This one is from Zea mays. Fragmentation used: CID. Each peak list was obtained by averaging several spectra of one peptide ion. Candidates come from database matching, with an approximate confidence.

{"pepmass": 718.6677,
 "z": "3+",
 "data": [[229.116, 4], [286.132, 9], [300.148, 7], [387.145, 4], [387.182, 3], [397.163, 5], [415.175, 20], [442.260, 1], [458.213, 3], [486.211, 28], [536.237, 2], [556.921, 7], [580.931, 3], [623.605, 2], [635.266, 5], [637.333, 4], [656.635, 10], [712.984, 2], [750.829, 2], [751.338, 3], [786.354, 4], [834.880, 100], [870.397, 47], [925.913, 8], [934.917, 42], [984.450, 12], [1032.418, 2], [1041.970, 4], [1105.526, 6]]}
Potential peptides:
- ADVEAPAEEHPGQADYWLR (0.99)
Modified residues: none; Calculated monoisotopic mass: 2152.9814 Da; Share of listed intensity explained: 93%; Bond coverage: 9 of 18; Protein: Oil body-associated protein 2A (OBAP2A, B4FFK9); Location: 213-231; Protein's organism: Zea mays; Order not shown by the fragments: E8-H10, P11-D15, Y16-R19
Fragment annotation:
int(VE): 229.116
b3: 286.132
int(VEA): 300.148
a4: 387.182
b4-H2O: 397.163
b4: 415.175
a5: 458.213
b5: 486.211
y16(3+): 623.605
y4: 637.333
y17(3+): 656.635
precursor-NH3(3+): 712.984
y12(2+): 750.829
y12(2+) isotope: 751.338
y13(2+): 786.354
y14(2+): 834.880
y15(2+): 870.397
y16-H2O(2+): 925.913
y16(2+): 934.917
y17(2+): 984.450
y18(2+): 1041.970
y9: 1105.526